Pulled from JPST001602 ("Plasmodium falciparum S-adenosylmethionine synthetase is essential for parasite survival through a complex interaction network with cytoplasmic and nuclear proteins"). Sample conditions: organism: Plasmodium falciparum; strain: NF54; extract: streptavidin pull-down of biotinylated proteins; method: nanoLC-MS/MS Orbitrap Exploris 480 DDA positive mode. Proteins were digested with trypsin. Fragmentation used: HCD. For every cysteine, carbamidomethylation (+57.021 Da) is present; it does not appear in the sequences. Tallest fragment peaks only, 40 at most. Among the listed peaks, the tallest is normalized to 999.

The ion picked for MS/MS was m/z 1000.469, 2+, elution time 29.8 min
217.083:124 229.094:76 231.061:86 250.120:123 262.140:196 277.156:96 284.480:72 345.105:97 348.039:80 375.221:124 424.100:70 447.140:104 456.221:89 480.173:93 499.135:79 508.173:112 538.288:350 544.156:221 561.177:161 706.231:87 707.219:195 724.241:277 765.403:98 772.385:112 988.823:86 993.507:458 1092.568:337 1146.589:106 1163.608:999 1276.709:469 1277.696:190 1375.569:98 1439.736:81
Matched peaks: 262.140 = y2 +DK, 375.221 = y3 +L, 538.288 = y4 +Y, 765.403 = y6 +NL, 993.507 = y8 +NN, 1092.568 = y9 +V, 1163.608 = y10 +A, 1276.709 = y11 +I, 1439.736 = y12 +Y, 217.083 = b2 +TD, 447.140 = b4 +DD, 561.177 = b5 +N, 724.241 = b6 +Y, 1146.589 = y10-NH3, 544.156 = b5-NH3, 706.231 = b6-H2O, 707.219 = b6-NH3, 229.094 = NN internal, 231.061 = DD internal, 277.156 = YI internal, 345.105 = DDN internal, 456.221 = NNNL internal
Candidate: TDDDNYIAVNNNLYLDK
Confidence: almost certain
Other candidates: none
Monoisotopic mass: 1998.9171 Da | Intensity explained: 81% | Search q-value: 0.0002 | Observed mass: 1998.923 Da | Residues the ladder does not order: T1-D2, N12-L13, D16-K17